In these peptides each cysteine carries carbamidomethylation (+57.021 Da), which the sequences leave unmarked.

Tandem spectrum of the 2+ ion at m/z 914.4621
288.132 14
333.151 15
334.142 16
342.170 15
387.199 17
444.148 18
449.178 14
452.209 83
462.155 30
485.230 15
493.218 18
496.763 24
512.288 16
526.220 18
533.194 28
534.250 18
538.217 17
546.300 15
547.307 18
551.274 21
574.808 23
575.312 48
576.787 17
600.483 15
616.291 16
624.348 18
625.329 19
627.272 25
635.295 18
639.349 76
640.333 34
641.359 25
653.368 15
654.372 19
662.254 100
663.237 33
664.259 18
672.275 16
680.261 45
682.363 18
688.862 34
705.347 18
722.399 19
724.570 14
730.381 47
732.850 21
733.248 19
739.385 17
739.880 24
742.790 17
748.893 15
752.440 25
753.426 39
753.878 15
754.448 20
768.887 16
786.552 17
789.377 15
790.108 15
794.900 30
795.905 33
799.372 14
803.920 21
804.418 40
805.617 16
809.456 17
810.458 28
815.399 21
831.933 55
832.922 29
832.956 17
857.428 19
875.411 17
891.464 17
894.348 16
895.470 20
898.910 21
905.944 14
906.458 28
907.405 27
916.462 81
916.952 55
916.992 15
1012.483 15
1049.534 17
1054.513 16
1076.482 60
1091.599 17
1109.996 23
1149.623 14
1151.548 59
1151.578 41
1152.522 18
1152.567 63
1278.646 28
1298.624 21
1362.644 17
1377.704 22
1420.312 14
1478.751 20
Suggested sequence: VVGFHVLGPNAGEVTQGF, probability 0.99
Theoretical neutral mass: 1826.9315 Da | Precursor mass error: -12.0 ppm | Cleavages seen: 10 of 17 | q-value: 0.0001 | Observed mass: 1826.910 Da | Cleavage: one end was not made by the enzyme | Residues the ladder does not order: G3-V6, P9-A11, Q16-G17
Explained peaks: 452.209 y4, 551.274 y5 +V, 1076.482 y11, 815.399 y16++, 639.349 b6, 752.440 b7 +L, 809.456 b8 +G, 1091.599 b11 +PNA, 546.300 b11++, 574.808 b12++ +G, 688.862 b14++ +EV, 739.385 b15++ +T, 831.933 b17++ +QG, 333.151 y3-H2O, 334.142 y3-NH3, 534.250 y5-NH3, 730.381 b15-H2O++, 794.900 b16-NH3++, 905.944 precursor-NH3++

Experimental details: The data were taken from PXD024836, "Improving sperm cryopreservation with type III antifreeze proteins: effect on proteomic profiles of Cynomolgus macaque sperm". Sample conditions: organism: Macaca fascicularis; material: sperm. The proteins had been digested by trypsin. The instrument in this experiment was timsTOF Pro.